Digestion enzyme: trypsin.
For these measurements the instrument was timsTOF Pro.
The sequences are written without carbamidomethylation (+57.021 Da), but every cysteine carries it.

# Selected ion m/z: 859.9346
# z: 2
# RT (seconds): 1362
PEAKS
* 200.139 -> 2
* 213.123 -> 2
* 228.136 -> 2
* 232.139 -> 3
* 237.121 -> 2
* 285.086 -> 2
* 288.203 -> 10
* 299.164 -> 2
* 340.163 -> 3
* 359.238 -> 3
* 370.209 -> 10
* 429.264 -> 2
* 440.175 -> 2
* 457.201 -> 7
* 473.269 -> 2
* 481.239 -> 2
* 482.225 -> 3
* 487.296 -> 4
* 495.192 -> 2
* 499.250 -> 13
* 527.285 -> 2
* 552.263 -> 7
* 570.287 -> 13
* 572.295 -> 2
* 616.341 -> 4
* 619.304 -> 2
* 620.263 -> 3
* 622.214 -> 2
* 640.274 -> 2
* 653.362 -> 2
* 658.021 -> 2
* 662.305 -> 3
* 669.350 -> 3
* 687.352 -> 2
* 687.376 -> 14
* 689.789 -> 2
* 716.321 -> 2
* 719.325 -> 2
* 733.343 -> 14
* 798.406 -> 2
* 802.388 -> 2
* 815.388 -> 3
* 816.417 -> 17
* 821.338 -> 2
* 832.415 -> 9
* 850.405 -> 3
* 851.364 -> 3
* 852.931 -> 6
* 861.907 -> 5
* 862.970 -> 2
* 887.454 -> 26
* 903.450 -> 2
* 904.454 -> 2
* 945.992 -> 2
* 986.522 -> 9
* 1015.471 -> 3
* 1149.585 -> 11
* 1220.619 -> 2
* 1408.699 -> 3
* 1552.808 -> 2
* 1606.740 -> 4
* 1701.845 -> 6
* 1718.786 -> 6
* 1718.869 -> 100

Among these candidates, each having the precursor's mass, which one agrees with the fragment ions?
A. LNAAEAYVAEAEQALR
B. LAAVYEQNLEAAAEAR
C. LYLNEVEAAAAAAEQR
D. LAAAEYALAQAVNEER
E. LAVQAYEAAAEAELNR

(A)

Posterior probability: 0.99
Fragment annotation:
* 200.14 = a2
* 228.14 = b2
* 288.20 = y2
* 359.24 = y3
* 370.21 = b4
* 481.24 = b5-H2O
* 482.23 = b5-NH3
* 487.30 = y4
* 499.25 = b5
* 570.29 = b6
* 616.34 = y5
* 687.38 = y6
* 716.32 = b7-NH3
* 733.34 = b7
* 798.41 = y7-H2O
* 815.39 = b8-NH3
* 816.42 = y7
* 832.42 = b8
* 887.45 = y8
* 903.45 = b9
* 904.45 = b9 isotope
* 986.52 = y9
* 1015.47 = b10-NH3
* 1149.59 = y10
* 1220.62 = y11
* 1718.87 = precursor